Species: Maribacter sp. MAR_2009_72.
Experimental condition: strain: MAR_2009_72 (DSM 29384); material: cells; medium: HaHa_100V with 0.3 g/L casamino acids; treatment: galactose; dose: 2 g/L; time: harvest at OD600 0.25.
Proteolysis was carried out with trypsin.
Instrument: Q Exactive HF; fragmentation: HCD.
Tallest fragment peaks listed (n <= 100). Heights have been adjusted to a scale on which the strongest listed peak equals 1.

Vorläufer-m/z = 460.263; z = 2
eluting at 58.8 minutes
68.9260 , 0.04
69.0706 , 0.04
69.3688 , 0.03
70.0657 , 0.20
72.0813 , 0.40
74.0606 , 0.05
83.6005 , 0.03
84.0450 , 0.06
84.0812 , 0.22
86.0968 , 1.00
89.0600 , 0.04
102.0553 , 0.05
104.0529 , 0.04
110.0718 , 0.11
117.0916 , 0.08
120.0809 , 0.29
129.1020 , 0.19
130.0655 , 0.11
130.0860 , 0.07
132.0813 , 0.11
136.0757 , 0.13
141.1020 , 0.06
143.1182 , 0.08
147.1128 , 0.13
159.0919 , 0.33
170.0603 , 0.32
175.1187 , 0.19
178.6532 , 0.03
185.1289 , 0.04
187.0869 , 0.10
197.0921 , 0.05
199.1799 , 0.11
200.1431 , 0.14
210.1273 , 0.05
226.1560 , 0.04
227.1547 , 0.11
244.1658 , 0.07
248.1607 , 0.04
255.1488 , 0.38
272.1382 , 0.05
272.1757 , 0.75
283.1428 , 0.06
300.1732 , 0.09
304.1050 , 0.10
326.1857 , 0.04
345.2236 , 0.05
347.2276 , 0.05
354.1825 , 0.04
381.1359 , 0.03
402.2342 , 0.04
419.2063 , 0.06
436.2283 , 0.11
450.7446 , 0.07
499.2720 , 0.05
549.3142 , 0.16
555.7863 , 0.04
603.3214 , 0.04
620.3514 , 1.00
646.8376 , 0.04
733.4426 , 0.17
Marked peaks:
mz,ion
175.1187,y1
436.2283,y3
549.3142,y4
620.3514,y5
733.4426,y6
300.1732,b2
272.1382,y2-NH3
419.2063,y3-NH3
603.3214,y5-NH3
272.1757,a2
185.1289,internal-IA
86.0968,imm L/I
120.0809,imm F
159.0919,imm W
Likeliest peptide: WIALFNR, secure
Modified residues: none
Monoisotopic mass: 918.5076 Da
Bond coverage: 5 of 6
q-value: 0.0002